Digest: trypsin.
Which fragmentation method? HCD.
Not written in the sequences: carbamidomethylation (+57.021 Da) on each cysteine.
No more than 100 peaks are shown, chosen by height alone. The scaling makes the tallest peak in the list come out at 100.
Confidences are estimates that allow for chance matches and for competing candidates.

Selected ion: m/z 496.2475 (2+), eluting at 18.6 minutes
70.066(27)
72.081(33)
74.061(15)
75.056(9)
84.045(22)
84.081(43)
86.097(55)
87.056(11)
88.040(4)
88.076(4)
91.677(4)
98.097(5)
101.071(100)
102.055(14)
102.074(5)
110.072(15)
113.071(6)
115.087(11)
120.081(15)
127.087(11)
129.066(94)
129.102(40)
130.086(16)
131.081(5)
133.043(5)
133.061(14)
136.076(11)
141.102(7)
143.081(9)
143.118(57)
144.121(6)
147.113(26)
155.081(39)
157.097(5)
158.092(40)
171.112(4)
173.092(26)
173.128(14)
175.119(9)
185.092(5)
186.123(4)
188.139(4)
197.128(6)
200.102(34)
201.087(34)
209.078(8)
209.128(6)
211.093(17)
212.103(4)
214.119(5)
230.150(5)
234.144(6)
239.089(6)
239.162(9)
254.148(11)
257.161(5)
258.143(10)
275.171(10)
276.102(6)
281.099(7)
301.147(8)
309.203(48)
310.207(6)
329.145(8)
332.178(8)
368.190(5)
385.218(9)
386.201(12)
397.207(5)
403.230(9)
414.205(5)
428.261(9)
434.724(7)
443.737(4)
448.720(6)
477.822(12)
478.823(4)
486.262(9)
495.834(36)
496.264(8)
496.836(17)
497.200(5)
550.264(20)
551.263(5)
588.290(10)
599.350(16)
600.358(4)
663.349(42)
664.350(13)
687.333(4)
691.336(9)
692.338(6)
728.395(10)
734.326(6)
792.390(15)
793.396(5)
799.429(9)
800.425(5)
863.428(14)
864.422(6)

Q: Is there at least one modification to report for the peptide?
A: Yes, the following: oxidation on M6.

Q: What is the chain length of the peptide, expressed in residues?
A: Residue count: 9.

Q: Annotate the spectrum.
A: 147.113 [y1 +K]; 275.171 [y2 +Q]; 403.230 [y3 +Q]; 550.264 [y4 +M(+15.99)]; 663.349 [y5 +L]; 332.178 [y5^2+]; 792.390 [y6 +E]; 863.428 [y7 +A]; 129.066 [b2 +GA]; 200.102 [b3 +A]; 329.145 [b4 +E]; 129.102 [y1-H2O]; 130.086 [y1-NH3]; 257.161 [y2-H2O]; 258.143 [y2-NH3]; 385.218 [y3-H2O]; 386.201 [y3-NH3]; 599.350 [y5-CH4SO]; 728.395 [y6-CH4SO]; 799.429 [y7-CH4SO]; 101.071 [a2]; 84.045 [immonium E-H2O]; 84.081 [immonium K-NH3]; 86.097 [immonium L/I]; 102.055 [immonium E]; 102.074 [a2 isotope]; 551.263 [y4 isotope]; 600.358 [y5-CH4SO isotope]; 664.350 [y5 isotope]; 793.396 [y6 isotope]; 800.425 [y7-CH4SO isotope]

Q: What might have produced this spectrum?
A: GAAELM(+15.99)QQK - firm, 99%

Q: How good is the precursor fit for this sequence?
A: The m/z calculates to 496.2475, so the error is 0.0 ppm.

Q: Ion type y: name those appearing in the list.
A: y1, y2, y3, y4, y5, y6 and y7.

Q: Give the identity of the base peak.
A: The peak at m/z 101.071 comes from a2, that is, the first 2 residues (GA), charge 1+, minus CO.